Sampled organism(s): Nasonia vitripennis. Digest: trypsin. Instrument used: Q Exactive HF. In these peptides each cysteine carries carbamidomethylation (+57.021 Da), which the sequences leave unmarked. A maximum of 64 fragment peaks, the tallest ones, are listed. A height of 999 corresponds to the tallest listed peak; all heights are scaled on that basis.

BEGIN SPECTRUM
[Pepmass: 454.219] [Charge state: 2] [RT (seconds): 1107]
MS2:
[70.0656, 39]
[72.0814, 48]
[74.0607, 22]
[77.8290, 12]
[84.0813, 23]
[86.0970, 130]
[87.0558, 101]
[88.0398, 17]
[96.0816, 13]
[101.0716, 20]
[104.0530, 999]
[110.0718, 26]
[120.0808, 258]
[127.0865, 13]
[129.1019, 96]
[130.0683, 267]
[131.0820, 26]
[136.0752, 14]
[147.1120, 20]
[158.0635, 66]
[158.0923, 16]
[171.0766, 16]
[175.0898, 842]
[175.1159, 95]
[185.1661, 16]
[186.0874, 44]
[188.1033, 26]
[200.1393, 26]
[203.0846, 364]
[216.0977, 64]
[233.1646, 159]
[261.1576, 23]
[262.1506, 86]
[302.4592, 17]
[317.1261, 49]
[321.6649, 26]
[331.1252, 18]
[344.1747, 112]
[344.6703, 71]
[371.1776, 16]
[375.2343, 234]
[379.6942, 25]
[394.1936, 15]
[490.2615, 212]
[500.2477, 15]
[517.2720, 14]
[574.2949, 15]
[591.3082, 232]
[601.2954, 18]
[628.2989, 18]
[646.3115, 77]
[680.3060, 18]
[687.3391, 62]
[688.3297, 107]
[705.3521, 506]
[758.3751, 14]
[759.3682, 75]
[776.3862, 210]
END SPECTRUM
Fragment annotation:
immonium M 104.0530
a2 175.0898
y6 705.3521
b2 203.0846
y3 375.2343
y5 591.3082
y4 490.2615
y7 776.3862
immonium L/I 86.0970
y6-H2O(2+) 344.1747
y6-NH3 688.3297
immonium N 87.0558
y1 175.1159
y2 262.1506
y7-NH3 759.3682
internal NT 216.0977
y6-H2O 687.3391
b3 317.1261
internal AN 186.0874
internal NT-CO 188.1033
y7-H2O(2+) 379.6942
immonium T 74.0607
internal NTD 331.1252
immonium D 88.0398
y1-NH3 158.0923
y7-H2O 758.3751
Suggested sequence: MANTDLSR [0.99]
Modifications: none
Formula: C35H62N12O14S
Backbone bonds with an ion: 7 of 7
Protein match: Large ribosomal subunit protein uL4 C-terminal domain-containing protein (100114585, A0A7M7G9F4)
Stretches of unproven order: none